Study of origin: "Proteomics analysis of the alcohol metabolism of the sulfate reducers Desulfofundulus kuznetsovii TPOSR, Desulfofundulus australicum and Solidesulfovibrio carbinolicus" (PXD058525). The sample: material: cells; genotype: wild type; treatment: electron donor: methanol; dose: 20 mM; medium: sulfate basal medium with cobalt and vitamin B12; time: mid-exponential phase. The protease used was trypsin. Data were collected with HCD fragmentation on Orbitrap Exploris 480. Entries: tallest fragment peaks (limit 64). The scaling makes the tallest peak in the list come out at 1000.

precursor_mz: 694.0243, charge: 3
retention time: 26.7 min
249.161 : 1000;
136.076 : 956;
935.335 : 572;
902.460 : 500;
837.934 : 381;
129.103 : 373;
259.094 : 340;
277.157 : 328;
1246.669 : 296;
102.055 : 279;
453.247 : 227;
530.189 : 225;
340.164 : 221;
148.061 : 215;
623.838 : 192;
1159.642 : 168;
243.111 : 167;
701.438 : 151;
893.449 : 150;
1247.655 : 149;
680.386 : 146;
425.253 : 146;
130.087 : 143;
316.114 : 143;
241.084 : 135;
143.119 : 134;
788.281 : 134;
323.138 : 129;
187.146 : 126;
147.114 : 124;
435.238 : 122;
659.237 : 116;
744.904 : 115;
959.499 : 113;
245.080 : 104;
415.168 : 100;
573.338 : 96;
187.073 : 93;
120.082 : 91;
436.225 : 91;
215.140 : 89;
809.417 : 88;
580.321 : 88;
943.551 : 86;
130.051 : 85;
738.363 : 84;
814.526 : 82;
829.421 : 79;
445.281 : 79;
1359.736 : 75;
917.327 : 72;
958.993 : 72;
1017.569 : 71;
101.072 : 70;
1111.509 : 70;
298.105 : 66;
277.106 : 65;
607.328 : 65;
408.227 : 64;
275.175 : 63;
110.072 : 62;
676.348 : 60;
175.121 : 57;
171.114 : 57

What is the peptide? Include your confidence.
#1 YLEGEELSSEEIKQGLQK [firm]

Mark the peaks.
- imm Q, 101.07
- imm E, 102.06
- y1-H2O, 129.10
- y1-NH3, 130.09
- imm Y, 136.08
- internal GL-CO, 143.12
- y1, 147.11
- internal GL, 171.11
- internal EG, 187.07
- internal EE-H2O, 241.08
- a2, 249.16
- internal EE, 259.09
- y2, 275.18
- b2, 277.16
- internal EGE-H2O, 298.11
- internal EGE, 316.11
- y4, 445.28
- y5, 573.34
- y10 2+, 580.32
- y11 2+, 623.84
- y12 2+, 680.39
- y6, 701.44
- y13 2+, 744.90
- y14 2+, 809.42
- y7, 814.53
- y15-NH3 2+, 829.42
- y15 2+, 837.93
- y16-H2O 2+, 893.45
- y16 2+, 902.46
- y8, 943.55
- y17 2+, 958.99
- y17 2+ iso1, 959.50
- y10, 1159.64
- y11, 1246.67
- y12, 1359.74

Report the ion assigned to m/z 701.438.
Ion: y6. m/z: 701.438. Corresponds to the last 6 residues (KQGLQK), charge 1+.

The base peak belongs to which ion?
The m/z 249.161 peak is a2, meaning the first 2 residues (YL), charge 1+, minus CO.